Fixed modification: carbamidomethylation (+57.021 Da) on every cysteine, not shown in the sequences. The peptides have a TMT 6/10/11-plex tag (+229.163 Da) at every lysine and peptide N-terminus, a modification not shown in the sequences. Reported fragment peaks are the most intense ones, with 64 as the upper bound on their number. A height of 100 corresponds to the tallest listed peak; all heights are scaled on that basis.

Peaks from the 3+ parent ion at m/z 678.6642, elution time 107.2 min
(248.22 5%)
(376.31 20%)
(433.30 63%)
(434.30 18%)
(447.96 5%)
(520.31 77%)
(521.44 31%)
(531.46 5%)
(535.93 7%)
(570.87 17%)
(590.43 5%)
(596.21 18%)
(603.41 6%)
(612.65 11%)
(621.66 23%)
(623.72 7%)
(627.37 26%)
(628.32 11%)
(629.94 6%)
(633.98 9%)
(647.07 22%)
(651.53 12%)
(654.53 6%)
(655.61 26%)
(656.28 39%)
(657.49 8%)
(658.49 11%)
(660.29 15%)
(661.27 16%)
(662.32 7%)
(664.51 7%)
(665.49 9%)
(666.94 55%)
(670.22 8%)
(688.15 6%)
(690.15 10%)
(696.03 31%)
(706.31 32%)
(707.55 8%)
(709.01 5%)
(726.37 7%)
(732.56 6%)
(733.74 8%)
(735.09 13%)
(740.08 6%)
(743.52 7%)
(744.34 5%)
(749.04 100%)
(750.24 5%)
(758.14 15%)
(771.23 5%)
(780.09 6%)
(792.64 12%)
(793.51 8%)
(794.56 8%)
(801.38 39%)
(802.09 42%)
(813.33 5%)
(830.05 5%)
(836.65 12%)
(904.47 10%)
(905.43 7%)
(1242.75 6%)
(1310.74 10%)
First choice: VASMEDMM(ox)TSWSGK (0.65); alternatively VASM(ox)EDMMTSWSGK (0.15); alternatively VASMEDM(ox)MTSWSGK (0.15)
Same sequence; the site is what is uncertain.
From protein: protein disulfide-isomerase (PAPYR_5846, A0ABQ8UI21)
Residues: 293-306
Species: Paratrimastix pyriformis
Measured neutral mass: 2032.971 Da
Marked peaks, assuming the first: y1 at 376.31 | y2 at 433.30 | y2 M+1 at 434.30 | y6^2+ at 447.96 | y3 at 520.31 | b8^2+ at 570.87 | a4 at 590.43 | b9^2+ at 621.66 | y4 at 706.31 | y10^2+ at 709.01 | b11-H2O^2+ at 749.04 | b11^2+ at 758.14 | b12^2+ at 801.38 | b13^2+ at 830.05

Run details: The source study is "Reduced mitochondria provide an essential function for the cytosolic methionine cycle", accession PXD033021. The material is from Paratrimastix pyriformis. Recorded for this sample: material: cells; tmt channels: differential centrifugation subcellular fractions (LOPIT). The protein sample was treated with trypsin for digestion. These are CID spectra acquired on Orbitrap Fusion. The fragment scans are low resolution (about ±0.5 m/z).